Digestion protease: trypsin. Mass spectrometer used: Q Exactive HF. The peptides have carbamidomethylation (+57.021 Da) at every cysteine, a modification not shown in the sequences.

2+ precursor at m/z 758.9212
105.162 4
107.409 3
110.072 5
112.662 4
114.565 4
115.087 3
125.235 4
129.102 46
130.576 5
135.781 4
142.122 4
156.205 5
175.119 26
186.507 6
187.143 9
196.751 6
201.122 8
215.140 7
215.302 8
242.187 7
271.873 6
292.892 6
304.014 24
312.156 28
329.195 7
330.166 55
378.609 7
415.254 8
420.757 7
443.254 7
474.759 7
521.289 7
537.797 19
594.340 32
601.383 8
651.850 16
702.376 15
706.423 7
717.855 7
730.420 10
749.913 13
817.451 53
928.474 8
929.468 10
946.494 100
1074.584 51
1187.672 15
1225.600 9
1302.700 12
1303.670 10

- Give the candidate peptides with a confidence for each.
  LTDLKESENALKR
Estimated probability: 99%

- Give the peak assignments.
  946.494 y8 | 330.166 b3 | 817.451 y7 | 1074.584 y9 | 594.340 y10^2 | 312.156 b3-H2O | 175.119 y1 | 537.797 y9^2 | 651.850 y11^2 | 702.376 y12^2 | 1187.672 y10 | 749.913 precursor-H2O^2 | 1302.700 y11 | 730.420 y6 | 929.468 y8-NH3 | 187.143 a2 | 415.254 a4 | 601.383 y5 | 215.140 b2 | 242.187 internal-LK | 443.254 b4

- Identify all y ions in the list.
  y1, y5, y6, y7, y8, y9, y10, y11 and y12.

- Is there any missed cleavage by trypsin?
  2, located after K5 and K12.

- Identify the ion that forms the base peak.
  m/z: 946.494 | Ion: y8 | Description: the last 8 residues (ESENALKR), charge 1+

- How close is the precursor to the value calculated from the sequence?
  Theory gives m/z 758.9201; the error is then +1.4 ppm.